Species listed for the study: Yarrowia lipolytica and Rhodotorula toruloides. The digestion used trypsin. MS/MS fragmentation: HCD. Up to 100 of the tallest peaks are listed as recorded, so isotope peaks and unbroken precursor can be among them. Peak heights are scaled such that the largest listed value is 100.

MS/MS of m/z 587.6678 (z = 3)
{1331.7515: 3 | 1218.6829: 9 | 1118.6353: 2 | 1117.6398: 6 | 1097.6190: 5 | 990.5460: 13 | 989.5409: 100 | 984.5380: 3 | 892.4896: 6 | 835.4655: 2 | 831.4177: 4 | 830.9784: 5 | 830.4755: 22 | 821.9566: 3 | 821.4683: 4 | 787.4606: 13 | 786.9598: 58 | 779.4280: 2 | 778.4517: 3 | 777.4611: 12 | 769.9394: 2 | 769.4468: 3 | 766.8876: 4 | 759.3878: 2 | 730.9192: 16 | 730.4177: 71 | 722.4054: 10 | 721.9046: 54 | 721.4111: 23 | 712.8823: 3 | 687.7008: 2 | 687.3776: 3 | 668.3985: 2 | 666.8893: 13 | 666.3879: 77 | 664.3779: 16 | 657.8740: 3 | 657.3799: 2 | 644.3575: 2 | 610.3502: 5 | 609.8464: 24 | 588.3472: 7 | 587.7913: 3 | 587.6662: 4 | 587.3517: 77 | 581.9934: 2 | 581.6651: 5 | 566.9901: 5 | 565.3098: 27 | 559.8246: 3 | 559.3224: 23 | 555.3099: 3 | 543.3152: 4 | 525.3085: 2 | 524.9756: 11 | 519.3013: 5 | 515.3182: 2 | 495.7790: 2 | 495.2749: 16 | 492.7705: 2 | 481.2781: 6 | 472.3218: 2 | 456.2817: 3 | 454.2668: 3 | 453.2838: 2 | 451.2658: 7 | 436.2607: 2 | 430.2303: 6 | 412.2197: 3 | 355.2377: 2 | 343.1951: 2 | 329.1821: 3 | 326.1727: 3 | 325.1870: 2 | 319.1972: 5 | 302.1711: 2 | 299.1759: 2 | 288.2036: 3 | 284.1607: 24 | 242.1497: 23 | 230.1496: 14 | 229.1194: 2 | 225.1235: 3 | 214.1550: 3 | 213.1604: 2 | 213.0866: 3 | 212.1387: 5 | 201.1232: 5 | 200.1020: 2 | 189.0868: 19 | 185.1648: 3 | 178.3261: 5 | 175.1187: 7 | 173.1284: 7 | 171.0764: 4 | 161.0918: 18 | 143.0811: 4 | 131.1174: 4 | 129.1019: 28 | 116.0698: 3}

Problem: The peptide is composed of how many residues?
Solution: 15 amino acid residues.

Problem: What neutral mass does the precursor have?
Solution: (m/z − 1.00728) × 3 = 1759.982 Da.

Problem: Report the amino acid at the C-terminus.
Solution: Arginine (R)

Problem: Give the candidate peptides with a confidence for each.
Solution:
  TSLQLTKPDIVNYLR | very high, 99%

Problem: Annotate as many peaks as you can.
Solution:
- y1, 175.1187
- y2, 288.2036
- y3, 451.2658
- y4, 565.3098
- y5, 664.3779
- y6, 777.4611
- y7, 892.4896
- y8, 989.5409
- y8^2, 495.2749
- y9, 1117.6398
- y9^2, 559.3224
- y10, 1218.6829
- y10^2, 609.8464
- y11^2, 666.3879
- y12^2, 730.4177
- y13^2, 786.9598
- y13^3, 524.9756
- y14^2, 830.4755
- b2, 189.0868
- b3, 302.1711
- b4, 430.2303
- b5, 543.3152
- b6, 644.3575
- b9, 984.5380
- b9^2, 492.7705
- b10, 1097.6190
- y11-H2O^2, 657.3799
- y11-NH3^2, 657.8740
- y12-H2O^2, 721.4111
- y12-NH3^2, 721.9046
- y13-NH3^2, 778.4517
- y14-H2O^2, 821.4683
- y14-NH3^2, 821.9566
- b2-H2O, 171.0764
- b3-H2O, 284.1607
- b4-H2O, 412.2197
- a2, 161.0918
- a5, 515.3182
- precursor-H2O^3, 581.6651
- precursor^3, 587.6662
- internal SL-CO, 173.1284
- internal IV-CO, 185.1648
- internal SL, 201.1232
- internal TK-H2O, 212.1387
- internal PD, 213.0866
- internal IV, 213.1604
- internal LQ-CO, 214.1550
- internal DI, 229.1194
- internal TK, 230.1496
- internal LQ, 242.1497
- internal QLT-H2O, 325.1870
- internal PDI, 326.1727
- internal SLQ, 329.1821
- internal QLT, 343.1951
- internal KPDI, 454.2668
- internal LQLT, 456.2817
- y8^2 iso1, 495.7790
- y13^3 iso1, 525.3085
- y9^2 iso1, 559.8246
- y10^2 iso1, 610.3502
- y11^2 iso1, 666.8893
- y12-NH3^2 iso1, 722.4054
- y12^2 iso1, 730.9192
- y13^2 iso1, 787.4606
- y14^2 iso1, 830.9784
- y8 iso1, 990.5460
- y9 iso1, 1118.6353